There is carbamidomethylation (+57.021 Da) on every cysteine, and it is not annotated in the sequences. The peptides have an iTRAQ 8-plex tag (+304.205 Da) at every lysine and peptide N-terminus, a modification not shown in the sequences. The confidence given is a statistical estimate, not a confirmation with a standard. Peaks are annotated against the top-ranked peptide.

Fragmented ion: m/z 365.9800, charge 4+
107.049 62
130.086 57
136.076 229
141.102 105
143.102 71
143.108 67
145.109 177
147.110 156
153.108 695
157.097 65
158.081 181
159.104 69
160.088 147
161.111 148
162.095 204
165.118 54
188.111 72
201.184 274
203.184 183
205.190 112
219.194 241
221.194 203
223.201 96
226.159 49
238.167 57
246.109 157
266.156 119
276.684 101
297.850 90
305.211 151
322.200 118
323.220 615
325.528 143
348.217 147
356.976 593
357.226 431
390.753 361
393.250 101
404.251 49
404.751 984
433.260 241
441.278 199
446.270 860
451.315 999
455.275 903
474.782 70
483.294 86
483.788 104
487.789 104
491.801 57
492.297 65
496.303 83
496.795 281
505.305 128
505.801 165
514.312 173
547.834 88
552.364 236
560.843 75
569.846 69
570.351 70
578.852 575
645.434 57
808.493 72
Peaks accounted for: 451.315: y1, 226.159: y1++, 552.364: y2, 276.684: y2++, 645.434: b3, 323.220: b3++, 808.493: b4, 404.751: b4++, 455.275: b5++, 505.801: b6++, 491.801: y6-H2O++, 446.270: b5-H2O++, 496.795: b6-H2O++, 136.076: Imm-Y, 305.211: whole tag
Assignment: RIAYTTK
Confidence in the match: 0.80
Neutral mass: 1459.891 Da

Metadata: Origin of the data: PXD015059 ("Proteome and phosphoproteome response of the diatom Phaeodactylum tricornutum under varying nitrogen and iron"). Source organism: Phaeodactylum tricornutum. The digest was prepared with trypsin. MS instrument: LTQ Orbitrap Velos.